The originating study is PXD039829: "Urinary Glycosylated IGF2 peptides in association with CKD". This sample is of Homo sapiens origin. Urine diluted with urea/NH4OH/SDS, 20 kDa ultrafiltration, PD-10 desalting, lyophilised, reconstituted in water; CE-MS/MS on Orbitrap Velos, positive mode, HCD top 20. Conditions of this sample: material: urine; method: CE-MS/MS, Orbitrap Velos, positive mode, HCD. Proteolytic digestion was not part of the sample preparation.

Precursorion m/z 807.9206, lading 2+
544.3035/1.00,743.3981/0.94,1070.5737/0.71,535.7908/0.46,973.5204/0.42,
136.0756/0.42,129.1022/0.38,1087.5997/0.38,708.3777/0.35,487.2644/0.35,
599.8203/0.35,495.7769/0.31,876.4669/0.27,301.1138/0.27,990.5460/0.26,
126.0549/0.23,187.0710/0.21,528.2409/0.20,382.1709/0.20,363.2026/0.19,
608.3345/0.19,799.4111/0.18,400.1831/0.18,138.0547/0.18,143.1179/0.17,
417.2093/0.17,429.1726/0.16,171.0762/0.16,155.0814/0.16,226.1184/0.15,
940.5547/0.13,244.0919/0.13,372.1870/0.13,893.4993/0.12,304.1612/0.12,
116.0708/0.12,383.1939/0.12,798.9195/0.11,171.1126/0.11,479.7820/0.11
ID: VGGGEQPPPAPAPRRE (90%)
Chemical formula: C69H111N23O22
Matched intensity: 71%
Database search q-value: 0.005
Protein match: Xylosyltransferase 1 (XYLT1, Q86Y38)
Residues: 51-66
Organism: Homo sapiens
Observed mass: 1613.827 Da
Order taken from the database: V1-E5, P9-R14, R15-E16
Ions assigned: a2 129.1022; int. GE 187.0710; int. QP 226.1184; int. GGE 244.0919; int. GGGE 301.1138; y2 304.1612; int. PPPA 363.2026; a5 372.1870; b5-H2O 382.1709; b5 400.1831; y9-NH3(2+) 487.2644; y9(2+) 495.7769; b6 528.2409; y10-NH3(2+) 535.7908; y10(2+) 544.3035; y11-NH3(2+) 599.8203; y11(2+) 608.3345; y6-NH3 708.3777; precursor-H2O(2+) 798.9195; precursor-NH3(2+) 799.4111; y8-NH3 876.4669; y8 893.4993; y9-NH3 973.5204; y9 990.5460; y10-NH3 1070.5737; y10 1087.5997